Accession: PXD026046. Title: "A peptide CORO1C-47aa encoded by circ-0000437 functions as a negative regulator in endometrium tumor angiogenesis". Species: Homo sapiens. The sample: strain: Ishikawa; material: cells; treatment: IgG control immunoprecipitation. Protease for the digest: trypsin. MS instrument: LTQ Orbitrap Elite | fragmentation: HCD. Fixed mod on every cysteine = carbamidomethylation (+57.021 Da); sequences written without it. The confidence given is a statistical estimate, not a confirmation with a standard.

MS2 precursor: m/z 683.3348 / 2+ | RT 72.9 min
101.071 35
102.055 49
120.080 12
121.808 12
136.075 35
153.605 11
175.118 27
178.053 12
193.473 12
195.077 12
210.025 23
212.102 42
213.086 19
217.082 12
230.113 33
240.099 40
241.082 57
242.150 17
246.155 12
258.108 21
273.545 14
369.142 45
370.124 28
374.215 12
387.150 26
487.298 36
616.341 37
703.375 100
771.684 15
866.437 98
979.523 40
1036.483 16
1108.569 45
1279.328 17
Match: QEELYSELQAR
ID confidence: 99%
Competing matches: none close
Modified residues: none | Elemental formula: C58H92N16O22 | Calculated mass: 1364.6572 Da | Mass error: -1.6 ppm | Backbone bonds with an ion: 9 of 10 | Protein's organism: Homo sapiens | Residues the ladder does not order: Q1-E2
Fragment assignments:
* 703.375 = y6
* 866.437 = y7
* 241.082 = b2-NH3
* 102.055 = E immonium
* 369.142 = b3-H2O
* 1108.569 = y9
* 979.523 = y8
* 240.099 = b2-H2O
* 616.341 = y5
* 487.298 = y4
* 136.075 = Y immonium
* 101.071 = a1
* 230.113 = a2
* 370.124 = b3-NH3
* 175.118 = y1
* 387.150 = b3
* 258.108 = b2
* 242.150 = internal-LQ
* 374.215 = y3
* 217.082 = internal-SE
* 246.155 = y2